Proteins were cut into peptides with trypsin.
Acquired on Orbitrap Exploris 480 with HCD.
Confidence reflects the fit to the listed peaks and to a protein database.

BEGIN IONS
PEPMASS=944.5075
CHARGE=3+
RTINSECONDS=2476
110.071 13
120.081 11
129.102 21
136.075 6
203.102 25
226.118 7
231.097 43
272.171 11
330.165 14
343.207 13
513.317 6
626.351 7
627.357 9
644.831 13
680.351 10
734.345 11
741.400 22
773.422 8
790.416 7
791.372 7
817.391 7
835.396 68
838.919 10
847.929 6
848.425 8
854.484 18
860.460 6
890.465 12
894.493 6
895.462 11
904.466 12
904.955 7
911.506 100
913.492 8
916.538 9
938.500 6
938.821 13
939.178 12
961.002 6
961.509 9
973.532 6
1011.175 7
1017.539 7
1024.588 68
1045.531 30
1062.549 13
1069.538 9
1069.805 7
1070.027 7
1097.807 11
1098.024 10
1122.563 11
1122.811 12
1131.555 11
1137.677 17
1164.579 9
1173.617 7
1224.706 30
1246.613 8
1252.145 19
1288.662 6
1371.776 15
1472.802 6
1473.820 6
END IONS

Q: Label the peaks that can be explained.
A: y2+ 272.171 | y3+ 343.207 | y5+ 513.317 | y6+ 627.357 | y7+ 741.400 | y8+ 854.484 | y9+ 911.506 | y10+ 1024.588 | y11+ 1137.677 | y12+ 1224.706 | y13+ 1371.776 | b6+ 734.345 | b7+ 835.396 | b9+ 1045.531 | b10+ 1173.617 | b11+ 1288.662 | b11++ 644.831 | b12++ 680.351 | b15++ 847.929 | b16++ 904.466 | b17++ 961.002 | b7-H2O+ 817.391 | b15-H2O++ 838.919 | b16-H2O++ 895.462 | a9+ 1017.539 | parent-H2O+++ 938.500 | parent-NH3+++ 938.821 | internal PLKDAT 626.351 | imm F 120.081 | imm Y 136.075 | b15++ 13C 848.425 | b17++ 13C 961.509

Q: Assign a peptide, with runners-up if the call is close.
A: ADYDRITPLKDATFSILGLNNGIAPR (99%)

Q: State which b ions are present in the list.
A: b6, b7, b9, b10, b11, b12, b15, b16 and b17.

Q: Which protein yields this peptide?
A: Aconitate hydratase (Amuc_0904, B2UQK1), residues 845 to 870.

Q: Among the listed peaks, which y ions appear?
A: y2, y3, y5, y6, y7, y8, y9, y10, y11, y12 and y13.